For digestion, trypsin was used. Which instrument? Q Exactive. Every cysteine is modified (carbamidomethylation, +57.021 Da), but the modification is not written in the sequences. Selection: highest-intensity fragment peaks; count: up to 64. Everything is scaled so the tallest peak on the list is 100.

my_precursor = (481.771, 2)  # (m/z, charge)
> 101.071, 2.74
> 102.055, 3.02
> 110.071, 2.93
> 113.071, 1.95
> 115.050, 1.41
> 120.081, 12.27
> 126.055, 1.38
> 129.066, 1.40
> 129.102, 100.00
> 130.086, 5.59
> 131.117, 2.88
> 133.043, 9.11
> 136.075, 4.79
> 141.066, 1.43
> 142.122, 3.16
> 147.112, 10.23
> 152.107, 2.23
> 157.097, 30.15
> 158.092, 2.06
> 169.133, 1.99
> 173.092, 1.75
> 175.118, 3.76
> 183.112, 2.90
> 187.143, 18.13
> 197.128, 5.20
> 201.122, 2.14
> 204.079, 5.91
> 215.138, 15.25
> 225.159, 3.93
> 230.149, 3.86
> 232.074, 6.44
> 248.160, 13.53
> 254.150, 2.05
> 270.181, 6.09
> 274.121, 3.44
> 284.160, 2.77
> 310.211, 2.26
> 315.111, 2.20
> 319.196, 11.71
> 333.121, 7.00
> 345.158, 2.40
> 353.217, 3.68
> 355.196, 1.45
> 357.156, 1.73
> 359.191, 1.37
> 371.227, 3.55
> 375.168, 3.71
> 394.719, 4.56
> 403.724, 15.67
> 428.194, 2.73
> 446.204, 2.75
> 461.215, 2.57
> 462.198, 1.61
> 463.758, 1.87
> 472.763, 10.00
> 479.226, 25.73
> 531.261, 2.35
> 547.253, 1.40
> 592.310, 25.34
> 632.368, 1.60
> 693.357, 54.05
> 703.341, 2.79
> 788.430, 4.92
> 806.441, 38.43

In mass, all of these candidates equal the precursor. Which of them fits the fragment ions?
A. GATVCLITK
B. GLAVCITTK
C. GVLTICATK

C
Ion types: b and y; matched: 3 for A, 2 for B and 11 for C.

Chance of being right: 0.99
Marked peaks: a_2 at 129.10, y_1-NH3 at 130.09, Imm-C(cam) at 133.04, y_1 at 147.11, b_2 at 157.10, int(AT) at 173.09, int(LT-CO) at 187.14, int(LT-H2O) at 197.13, int(CA-CO) at 204.08, int(LT) at 215.14, y_2-H2O at 230.15, int(CA) at 232.07, y_2 at 248.16, b_3 at 270.18, int(IC) at 274.12, int(CAT-H2O) at 315.11, y_3 at 319.20, int(CAT) at 333.12, int(ICA) at 345.16, b_4-H2O at 353.22, int(TIC-H2O) at 357.16, b_4 at 371.23, int(TIC) at 375.17, y_7-H2O++ at 394.72, y_7++ at 403.72, int(TICA) at 446.20, y_4-H2O at 461.22, y_4-NH3 at 462.20, prec-H2O++ at 472.76, y_4 at 479.23, y_5 at 592.31, y_6 at 693.36, y_7-H2O at 788.43, y_7 at 806.44